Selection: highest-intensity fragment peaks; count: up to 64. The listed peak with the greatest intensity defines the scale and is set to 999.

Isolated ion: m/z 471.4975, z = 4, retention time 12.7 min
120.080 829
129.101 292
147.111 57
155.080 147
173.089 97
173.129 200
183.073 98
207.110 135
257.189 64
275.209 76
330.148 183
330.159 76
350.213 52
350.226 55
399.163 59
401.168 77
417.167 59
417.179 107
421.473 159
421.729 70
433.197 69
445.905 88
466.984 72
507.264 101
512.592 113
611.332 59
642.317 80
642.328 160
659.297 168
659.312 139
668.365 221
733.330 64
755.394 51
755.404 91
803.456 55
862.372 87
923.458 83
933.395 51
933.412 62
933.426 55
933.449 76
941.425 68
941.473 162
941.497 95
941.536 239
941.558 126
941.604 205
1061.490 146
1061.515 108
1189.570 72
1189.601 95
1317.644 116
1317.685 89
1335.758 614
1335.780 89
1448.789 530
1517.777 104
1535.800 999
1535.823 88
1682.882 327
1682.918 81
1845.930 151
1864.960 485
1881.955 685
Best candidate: EAFSINFRDAEEAKKK
Conf.: confident
Modified residues: none
Chemical formula: C83H131N23O27
Calculated mass: 1881.9585 Da
Share of listed intensity explained: 32%
Bonds covered: 8 of 15
Organism: Bos taurus
Order taken from the database: E1-A2, F7-D9, A10-K14
Peaks accounted for:
- 120.080: F immonium
- 129.101: y1-18
- 147.111: y1
- 173.089: a2
- 183.073: b2-18
- 275.209: y2
- 330.148: b3-18
- 401.168: AEEA internal
- 417.179: b4-18
- 445.905: y11(3+)
- 611.332: y10(2+)
- 668.365: y11(2+)
- 803.456: y7
- 1317.685: y11-18
- 1448.789: y12
- 1517.777: y13-18
- 1535.823: y13
- 1682.882: y14

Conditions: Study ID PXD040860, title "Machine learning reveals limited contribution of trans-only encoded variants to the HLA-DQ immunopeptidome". The sample analysed here came from Homo sapiens. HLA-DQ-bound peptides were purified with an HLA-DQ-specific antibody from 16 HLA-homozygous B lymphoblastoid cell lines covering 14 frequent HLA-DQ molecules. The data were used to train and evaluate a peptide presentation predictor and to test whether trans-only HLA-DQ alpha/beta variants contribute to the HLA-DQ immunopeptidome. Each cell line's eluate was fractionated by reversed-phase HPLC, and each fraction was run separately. Conditions of this sample: run type: fraction series; strain: IHW09084; material: HLA-homozygous B lymphoblastoid cells; medium: RPMI with 15% fetal bovine serum and sodium pyruvate; extract: HLA-DQ-bound peptides (SPVL3 antibody affinity eluate); fraction: RP-HPLC fraction 19. There was no protease digestion in this experiment. Recorded on TripleTOF 5600.